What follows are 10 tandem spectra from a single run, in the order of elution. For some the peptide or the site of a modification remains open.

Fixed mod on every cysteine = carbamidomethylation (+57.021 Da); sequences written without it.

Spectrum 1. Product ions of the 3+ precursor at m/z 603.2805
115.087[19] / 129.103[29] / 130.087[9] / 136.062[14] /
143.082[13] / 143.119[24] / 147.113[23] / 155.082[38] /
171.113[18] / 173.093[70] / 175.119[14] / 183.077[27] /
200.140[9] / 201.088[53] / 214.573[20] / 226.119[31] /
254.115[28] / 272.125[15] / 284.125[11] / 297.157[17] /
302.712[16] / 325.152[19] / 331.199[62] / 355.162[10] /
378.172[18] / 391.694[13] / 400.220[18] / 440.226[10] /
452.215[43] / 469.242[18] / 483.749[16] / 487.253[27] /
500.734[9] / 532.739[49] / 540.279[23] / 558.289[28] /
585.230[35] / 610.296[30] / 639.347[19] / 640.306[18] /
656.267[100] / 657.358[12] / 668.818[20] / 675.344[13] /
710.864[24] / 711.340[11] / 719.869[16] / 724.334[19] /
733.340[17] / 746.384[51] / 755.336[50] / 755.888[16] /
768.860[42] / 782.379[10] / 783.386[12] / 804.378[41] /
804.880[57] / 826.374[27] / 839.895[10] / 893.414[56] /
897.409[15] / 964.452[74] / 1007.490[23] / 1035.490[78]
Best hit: EAAAERPGEAAVASS[Phospho]PSK (0.95)
Backbone bonds with an ion: 13 of 17
Order not shown by the fragments: R6-G8, S14-S15, P16-S17
Matched peaks: y1 147.113; y3 331.199; y5 585.230; y6 656.267; y7 755.336; y7^2 378.172; y8 826.374; y9 897.409; y13^2 668.818; y14^2 733.340; y15^2 768.860; y16^2 804.378; y17^2 839.895; b2 201.088; b3 272.125; b8 782.379; b8^2 391.694; y1-H2O 129.103; y1-NH3 130.087; y4-H3PO4 400.220; y5-H3PO4 487.253; y6-H3PO4 558.289; y7-H3PO4 657.358; y14-H2O^2 724.334; y15-H3PO4^2 719.869; b2-H2O 183.077; b3-H2O 254.115; b4-H2O 325.152; b6-H2O 610.296; b9-H2O 893.414; b10-H2O 964.452; b11-H2O 1035.490; a2 173.093; int(AA-CO) 115.087; int(AA) 143.082; int(AV-CO) 143.119; int(PG) 155.082; int(AV) 171.113; int(PGE) 284.125; int(PGEA) 355.162; int(ERPG) 440.226; y16^2 13C 804.880

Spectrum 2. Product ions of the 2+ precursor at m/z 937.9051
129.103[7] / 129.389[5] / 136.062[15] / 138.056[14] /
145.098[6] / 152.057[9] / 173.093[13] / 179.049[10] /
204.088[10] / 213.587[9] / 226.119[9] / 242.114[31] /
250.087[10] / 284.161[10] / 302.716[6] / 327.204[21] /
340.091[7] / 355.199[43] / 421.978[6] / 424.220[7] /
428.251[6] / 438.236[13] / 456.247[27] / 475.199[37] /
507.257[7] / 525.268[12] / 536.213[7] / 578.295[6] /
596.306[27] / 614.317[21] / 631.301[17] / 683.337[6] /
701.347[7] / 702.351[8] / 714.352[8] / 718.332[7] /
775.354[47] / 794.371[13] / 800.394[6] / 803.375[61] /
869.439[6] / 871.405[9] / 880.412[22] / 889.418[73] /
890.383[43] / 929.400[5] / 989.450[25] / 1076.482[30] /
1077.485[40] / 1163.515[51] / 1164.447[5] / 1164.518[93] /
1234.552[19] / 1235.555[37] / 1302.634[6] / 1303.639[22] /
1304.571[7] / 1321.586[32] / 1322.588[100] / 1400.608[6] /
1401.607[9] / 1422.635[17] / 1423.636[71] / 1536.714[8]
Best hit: TAS[Phospho]LTSASSVDGSRPQAC (0.95)
Backbone bonds with an ion: 15 of 17
Order not shown by the fragments: T1-A2, P15-Q16
Matched peaks: y1 179.049; y2 250.087; y4 475.199; y5 631.301; y6 718.332; y7 775.354; y8 890.383; y9 989.450; y10 1076.482; y11 1163.515; y12 1234.552; y13 1321.586; y14 1422.635; b2 173.093; b3 340.091; b14 1400.608; b3-H3PO4 242.114; b4-H3PO4 355.199; b5-H3PO4 456.247; b5-H2O 536.213; b7-H3PO4 614.317; b8-H3PO4 701.347; b14-H3PO4 1302.634; a2 145.098; parent-NH3^2 929.400; int(PQ) 226.119; y10 13C 1077.485; b14 13C 1401.607

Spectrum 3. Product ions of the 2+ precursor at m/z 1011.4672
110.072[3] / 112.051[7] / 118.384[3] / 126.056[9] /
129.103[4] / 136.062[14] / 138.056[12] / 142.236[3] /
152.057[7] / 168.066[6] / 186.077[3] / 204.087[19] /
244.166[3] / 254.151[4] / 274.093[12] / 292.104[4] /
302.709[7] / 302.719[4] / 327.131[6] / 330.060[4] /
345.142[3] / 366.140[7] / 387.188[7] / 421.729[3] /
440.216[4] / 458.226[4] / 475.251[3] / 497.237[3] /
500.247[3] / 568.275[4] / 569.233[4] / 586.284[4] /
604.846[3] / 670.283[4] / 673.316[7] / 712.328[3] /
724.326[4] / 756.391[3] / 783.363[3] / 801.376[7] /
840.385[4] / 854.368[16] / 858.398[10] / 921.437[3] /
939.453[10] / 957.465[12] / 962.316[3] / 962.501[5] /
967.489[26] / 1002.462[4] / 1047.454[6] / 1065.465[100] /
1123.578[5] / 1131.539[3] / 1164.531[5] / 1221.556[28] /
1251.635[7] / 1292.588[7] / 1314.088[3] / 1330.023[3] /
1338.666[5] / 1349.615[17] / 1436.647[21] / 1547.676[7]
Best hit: ASIDAQSGAGVPNPSTSAS[Phospho]PK (0.75) / ASIDAQSGAGVPNPSTS[Phospho]ASPK (0.20)
Matched peaks, assuming the first: y2 244.166; y5 569.233; y6 670.283; y8 854.368; y10 1065.465; y11 1164.531; y12 1221.556; y13 1292.588; y14 1349.615; y15 1436.647; b4 387.188; b5 458.226; b6 586.284; b7 673.316; b9 801.376; b10 858.398; b11 957.465; y1-H2O 129.103; y8-H3PO4 756.391; y10-H3PO4 967.489; y10-H2O 1047.454; y12-H3PO4 1123.578; y14-H3PO4 1251.635; y15-H3PO4 1338.666; y16-NH3 1547.676; b3-H2O 254.151; b5-H2O 440.216; b6-H2O 568.275; b8-H2O 712.328; b9-H2O 783.363; b10-H2O 840.385; b11-H2O 939.453; parent-H2O^2 1002.462; int(PNPST) 497.237

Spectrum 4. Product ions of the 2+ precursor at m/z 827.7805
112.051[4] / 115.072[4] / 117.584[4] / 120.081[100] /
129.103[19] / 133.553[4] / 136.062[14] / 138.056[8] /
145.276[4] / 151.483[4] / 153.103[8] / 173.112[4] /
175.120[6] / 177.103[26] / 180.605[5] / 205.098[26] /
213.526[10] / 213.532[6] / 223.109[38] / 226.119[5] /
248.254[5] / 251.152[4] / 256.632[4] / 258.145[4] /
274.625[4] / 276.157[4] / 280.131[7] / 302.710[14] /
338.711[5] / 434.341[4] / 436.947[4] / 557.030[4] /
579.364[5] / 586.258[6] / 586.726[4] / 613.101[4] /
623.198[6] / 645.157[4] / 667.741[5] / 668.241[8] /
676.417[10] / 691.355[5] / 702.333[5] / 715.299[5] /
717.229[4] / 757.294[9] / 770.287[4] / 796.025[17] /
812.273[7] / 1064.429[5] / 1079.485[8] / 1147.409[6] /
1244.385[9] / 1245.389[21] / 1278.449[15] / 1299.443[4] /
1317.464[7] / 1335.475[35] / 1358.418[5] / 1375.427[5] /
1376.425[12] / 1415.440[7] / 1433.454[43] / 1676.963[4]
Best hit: KEES[Phospho]EESDDDMGFG (0.75)
Matched peaks: y2 223.109; y3 280.131; b2 258.145; b6 812.273; b10 1244.385; b11 1375.427; y2-H2O 205.098; y12-H3PO4 1299.443; b12-H3PO4^2 667.741; F immonium 120.081; b12-H3PO4^2 13C 668.241

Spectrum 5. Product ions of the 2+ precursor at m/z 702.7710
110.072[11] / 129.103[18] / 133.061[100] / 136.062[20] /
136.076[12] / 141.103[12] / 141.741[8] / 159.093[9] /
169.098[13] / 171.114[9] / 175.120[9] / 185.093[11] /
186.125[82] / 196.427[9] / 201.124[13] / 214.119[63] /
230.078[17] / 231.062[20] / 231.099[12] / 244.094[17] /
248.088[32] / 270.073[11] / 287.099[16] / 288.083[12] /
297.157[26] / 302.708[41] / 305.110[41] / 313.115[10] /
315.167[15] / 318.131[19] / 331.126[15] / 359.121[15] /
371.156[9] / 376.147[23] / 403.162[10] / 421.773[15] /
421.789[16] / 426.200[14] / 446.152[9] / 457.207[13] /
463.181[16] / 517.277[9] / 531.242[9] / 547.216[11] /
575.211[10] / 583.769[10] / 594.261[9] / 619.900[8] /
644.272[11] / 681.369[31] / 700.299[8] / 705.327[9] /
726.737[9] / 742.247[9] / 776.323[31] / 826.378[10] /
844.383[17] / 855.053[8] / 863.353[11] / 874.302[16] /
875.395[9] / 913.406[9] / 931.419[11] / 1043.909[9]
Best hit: NVTESPS[Phospho]FSAGDN (0.95)
Backbone bonds with an ion: 8 of 12
Order not shown by the fragments: N1-V2, E4-S5, P6-F8
Matched peaks: y1 133.061; y2 248.088; y3 305.110; y4 376.147; y5 463.181; y8 874.302; b2 214.119; b3 315.167; b5 531.242; y2-H2O 230.078; y2-NH3 231.062; y3-H2O 287.099; y3-NH3 288.083; y4-NH3 359.121; y5-NH3 446.152; y8-H3PO4 776.323; y9-H3PO4 863.353; b3-H2O 297.157; b4-H2O 426.200; b8-H3PO4 844.383; b9-H3PO4 931.419; a2 186.125; int(SP) 185.093; int(VT) 201.124; int(TE) 231.099; int(AGD) 244.094; int(TES) 318.131; int(SAGD) 331.126

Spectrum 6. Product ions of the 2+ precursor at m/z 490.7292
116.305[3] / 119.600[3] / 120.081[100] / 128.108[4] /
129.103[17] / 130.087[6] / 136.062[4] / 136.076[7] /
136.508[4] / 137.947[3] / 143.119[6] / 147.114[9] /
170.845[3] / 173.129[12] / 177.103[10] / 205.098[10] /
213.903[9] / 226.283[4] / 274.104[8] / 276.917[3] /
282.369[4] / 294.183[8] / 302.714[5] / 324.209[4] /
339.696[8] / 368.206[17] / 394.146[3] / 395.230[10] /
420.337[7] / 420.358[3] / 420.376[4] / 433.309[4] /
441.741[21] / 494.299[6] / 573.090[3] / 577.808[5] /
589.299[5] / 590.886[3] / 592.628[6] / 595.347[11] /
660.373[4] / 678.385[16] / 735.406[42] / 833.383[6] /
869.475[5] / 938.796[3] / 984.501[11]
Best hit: FGT[Phospho]TVTFK (0.98)
Backbone bonds with an ion: 7 of 7
Order not shown by the fragments: none
Matched peaks: y1 147.114; y2 294.183; y3 395.230; y4 494.299; y5 595.347; y7 833.383; b2 205.098; y1-H2O 129.103; y1-NH3 130.087; y6-H3PO4 678.385; y6-H3PO4^2 339.696; y7-H3PO4 735.406; y7-H3PO4^2 368.206; b6-H3PO4 589.299; a2 177.103; parent-H3PO4^2 441.741; F immonium 120.081

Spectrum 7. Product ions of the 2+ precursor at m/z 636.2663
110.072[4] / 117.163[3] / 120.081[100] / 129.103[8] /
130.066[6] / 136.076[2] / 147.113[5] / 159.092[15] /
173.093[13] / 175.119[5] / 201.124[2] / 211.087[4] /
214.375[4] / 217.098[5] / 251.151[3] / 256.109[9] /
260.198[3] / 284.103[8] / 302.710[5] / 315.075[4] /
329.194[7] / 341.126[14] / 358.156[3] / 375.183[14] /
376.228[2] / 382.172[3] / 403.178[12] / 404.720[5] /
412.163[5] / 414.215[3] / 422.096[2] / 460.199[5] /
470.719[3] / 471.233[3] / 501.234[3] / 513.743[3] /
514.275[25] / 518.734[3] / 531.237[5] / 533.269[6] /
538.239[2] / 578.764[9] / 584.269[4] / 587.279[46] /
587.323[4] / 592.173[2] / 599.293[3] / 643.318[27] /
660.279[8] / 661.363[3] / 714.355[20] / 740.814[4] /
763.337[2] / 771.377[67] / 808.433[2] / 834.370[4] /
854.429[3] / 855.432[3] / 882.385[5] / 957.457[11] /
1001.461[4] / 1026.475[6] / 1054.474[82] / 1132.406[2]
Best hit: FS[Phospho]WGAEGQRPG (0.99)
Backbone bonds with an ion: 7 of 10
Order not shown by the fragments: F1-S2, G7-Q8, P10-G11
Matched peaks: y2 173.093; y3 329.194; y5 514.275; y6 643.318; y7 714.355; y8 771.377; y9 957.457; b2 315.075; y9-NH3^2 470.719; y10-H3PO4 1026.475; y10-H3PO4^2 513.743; b2-H3PO4 217.098; b3-H3PO4 403.178; b4-H3PO4 460.199; b5-H3PO4 531.237; b6-H3PO4 660.279; b9-H3PO4 1001.461; b9-H3PO4^2 501.234; parent-H3PO4^2 587.279; int(EGQR) 471.233; F immonium 120.081; W immonium 159.092

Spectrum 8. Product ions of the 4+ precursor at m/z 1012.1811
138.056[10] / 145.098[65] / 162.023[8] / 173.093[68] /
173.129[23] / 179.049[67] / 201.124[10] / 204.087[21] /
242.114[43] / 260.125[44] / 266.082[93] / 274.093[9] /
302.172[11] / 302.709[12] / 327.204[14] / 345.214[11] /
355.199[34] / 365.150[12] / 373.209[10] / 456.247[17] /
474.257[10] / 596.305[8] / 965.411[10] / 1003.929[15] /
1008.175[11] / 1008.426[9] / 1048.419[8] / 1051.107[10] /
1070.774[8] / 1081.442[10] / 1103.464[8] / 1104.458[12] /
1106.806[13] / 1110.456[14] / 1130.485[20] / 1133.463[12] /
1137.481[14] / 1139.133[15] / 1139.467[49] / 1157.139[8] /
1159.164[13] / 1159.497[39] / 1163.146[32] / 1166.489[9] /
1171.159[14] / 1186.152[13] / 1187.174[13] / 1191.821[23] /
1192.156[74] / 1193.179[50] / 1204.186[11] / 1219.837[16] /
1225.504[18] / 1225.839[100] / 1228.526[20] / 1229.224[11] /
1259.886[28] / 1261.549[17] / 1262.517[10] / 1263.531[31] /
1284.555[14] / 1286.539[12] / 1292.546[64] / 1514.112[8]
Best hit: TASLTSAS[Phospho]SVDGSRPQACTHSESSEGLGQVNHTMEVSC isolated at M+1 (0.15) / TASLTSASS[Phospho]VDGSRPQACTHSESSEGLGQVNHTMEVSC isolated at M+1 (0.15) / TASLTSASSVDGS[Phospho]RPQACTHSESSEGLGQVNHTMEVSC isolated at M+1 (0.05)
Matched peaks, assuming the first: y1 179.049; y2 266.082; y3 365.150; b2 173.093; b3 260.125; b4 373.209; b5 474.257; b3-H2O 242.114; b4-H2O 355.199; b5-H2O 456.247; b12-H2O 1139.467; a2 145.098; a4 345.214; int(SLT) 302.172

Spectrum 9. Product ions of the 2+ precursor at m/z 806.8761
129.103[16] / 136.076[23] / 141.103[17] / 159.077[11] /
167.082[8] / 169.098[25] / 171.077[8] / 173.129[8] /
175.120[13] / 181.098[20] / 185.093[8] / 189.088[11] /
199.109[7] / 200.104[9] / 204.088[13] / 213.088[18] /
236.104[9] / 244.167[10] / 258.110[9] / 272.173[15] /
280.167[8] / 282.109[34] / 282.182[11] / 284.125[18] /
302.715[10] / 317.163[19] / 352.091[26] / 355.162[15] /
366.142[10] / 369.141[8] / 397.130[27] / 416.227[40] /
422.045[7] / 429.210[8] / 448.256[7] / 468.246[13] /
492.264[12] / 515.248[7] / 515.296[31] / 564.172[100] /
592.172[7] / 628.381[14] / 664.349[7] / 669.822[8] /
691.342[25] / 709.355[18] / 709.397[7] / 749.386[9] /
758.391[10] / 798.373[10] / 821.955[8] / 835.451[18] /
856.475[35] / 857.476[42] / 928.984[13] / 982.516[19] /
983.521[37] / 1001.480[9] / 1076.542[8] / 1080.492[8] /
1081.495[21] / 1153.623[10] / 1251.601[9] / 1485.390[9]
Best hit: TSSSGLGS[Phospho]PMIVGSPR (0.98)
Backbone bonds with an ion: 8 of 15
Order not shown by the fragments: T1-S2, S3-L6, G7-S8, P9-M10, G13-S14
Matched peaks: y1 175.120; y2 272.173; y4 416.227; y5 515.296; y6 628.381; y8 856.475; y10 1080.492; b2 189.088; y10-H3PO4 982.516; b2-H2O 171.077; b3-H2O 258.110; b6-H2O 515.248

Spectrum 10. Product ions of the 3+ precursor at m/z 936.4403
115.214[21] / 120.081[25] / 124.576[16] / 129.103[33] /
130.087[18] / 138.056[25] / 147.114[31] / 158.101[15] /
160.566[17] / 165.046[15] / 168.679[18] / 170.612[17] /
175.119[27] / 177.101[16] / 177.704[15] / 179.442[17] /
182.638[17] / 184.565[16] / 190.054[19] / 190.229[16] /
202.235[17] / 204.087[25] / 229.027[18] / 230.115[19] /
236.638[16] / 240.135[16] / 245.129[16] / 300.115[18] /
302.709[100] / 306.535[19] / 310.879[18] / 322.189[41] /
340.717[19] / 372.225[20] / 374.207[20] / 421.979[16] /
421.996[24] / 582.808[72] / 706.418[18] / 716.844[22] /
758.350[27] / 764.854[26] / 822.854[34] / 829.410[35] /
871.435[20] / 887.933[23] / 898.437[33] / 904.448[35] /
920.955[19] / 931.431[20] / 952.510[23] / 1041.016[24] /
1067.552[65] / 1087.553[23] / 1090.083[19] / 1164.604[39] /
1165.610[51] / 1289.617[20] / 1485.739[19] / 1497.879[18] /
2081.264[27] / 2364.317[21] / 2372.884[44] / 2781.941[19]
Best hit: KKN[Deamidated]VT[Phospho]ESPSFSAGDNPPVLFSSDFR (0.35) / KKNVTES[Phospho]PSFSAGDNPPVLFSSDFR isolated at M+1 (0.25) / KKNVT[Phospho]ESPSFSAGDN[Deamidated]PPVLFSSDFR (0.10) / KKNVTESPSFS[Phospho]AGDNPPVLFSSDFR isolated at M+1 (0.05)
Matched peaks, assuming the first: y1 175.119; y2 322.189; y6 758.350; y7 871.435; y9 1067.552; y10 1164.604; y10^2 582.808; b2^2 129.103; b3 372.225; y13-H2O^2 716.844; F immonium 120.081; y10 13C 1165.610

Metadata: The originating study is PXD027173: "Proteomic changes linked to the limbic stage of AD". The sample originates from Homo sapiens. Sample conditions: material: brain tissue, perirhinal cortex; clinical group: Alzheimer's disease (Braak stage III-IV); extract: Fe(III)-IMAC phosphopeptide enrichment. Proteins were digested with trypsin. Fragmentation was carried out by HCD, with Q Exactive HF as the instrument.